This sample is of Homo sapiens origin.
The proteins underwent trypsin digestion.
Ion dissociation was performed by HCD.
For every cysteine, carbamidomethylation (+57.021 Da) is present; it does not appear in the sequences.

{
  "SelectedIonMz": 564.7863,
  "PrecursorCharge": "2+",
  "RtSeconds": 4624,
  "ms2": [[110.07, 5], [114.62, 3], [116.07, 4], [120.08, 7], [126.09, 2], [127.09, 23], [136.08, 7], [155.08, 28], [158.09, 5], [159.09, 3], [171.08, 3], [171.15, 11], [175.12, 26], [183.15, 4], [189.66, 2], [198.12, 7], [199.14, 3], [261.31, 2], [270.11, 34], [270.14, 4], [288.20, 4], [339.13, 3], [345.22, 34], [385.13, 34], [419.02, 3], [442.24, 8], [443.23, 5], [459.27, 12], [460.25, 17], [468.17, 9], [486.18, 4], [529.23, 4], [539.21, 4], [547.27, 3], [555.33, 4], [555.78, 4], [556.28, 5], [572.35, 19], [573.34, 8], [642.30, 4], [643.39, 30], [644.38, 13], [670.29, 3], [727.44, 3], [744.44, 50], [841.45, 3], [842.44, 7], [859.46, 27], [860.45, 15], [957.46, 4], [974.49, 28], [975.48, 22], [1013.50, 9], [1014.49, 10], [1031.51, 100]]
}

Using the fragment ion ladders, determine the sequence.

Given a precursor m/z of 564.7863 and a charge of 2+, the neutral mass equals 1127.558 Da.

Series: y; read from: C-terminus; start: water plus a proton (19.018):
y1 175.12: +156.10 = R
y2 288.20: +113.08 = L/I
y3 345.22: +57.02 = G
y4 459.27: +114.05 = N
y5 572.35: +113.08 = L/I
y6 643.39: +71.04 = A
y7 744.44: +101.05 = T
y8 859.46: +115.02 = D
y9 974.49: +115.03 = D
y10 1031.51: +57.02 = G
From the final y ion to the full peptide (MH+): 97.06 = P

The b series goes from the N-terminus, and its starting value is a proton (1.007):
b2 155.08: +154.07 = a gap, perhaps G + P
b3 270.11: +115.03 = D
b4 385.13: +115.02 = D
b5 486.18: +101.05 = T

Peptide matched to the spectrum: PGDDTALNGIR, computed mass 1127.557 Da. The mass differences alone cannot distinguish L from I.

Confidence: firm
Fragment annotation: {"y1+": 175.12, "y2+": 288.20, "y3+": 345.22, "y4+": 459.27, "y5+": 572.35, "y6+": 643.39, "y7+": 744.44, "y8+": 859.46, "y9+": 974.49, "y10+": 1031.51, "b2+": 155.08, "b3+": 270.11, "b4+": 385.13, "b5+": 486.18, "y1-NH3+": 158.09, "y4-NH3+": 442.24, "y5-NH3+": 555.33, "y8-H2O+": 841.45, "y8-NH3+": 842.44, "y9-NH3+": 957.46, "y10-H2O+": 1013.50, "y10-NH3+": 1014.49, "b5-H2O+": 468.17, "b6-H2O+": 539.21, "a2+": 127.09, "precursor-H2O++": 555.78}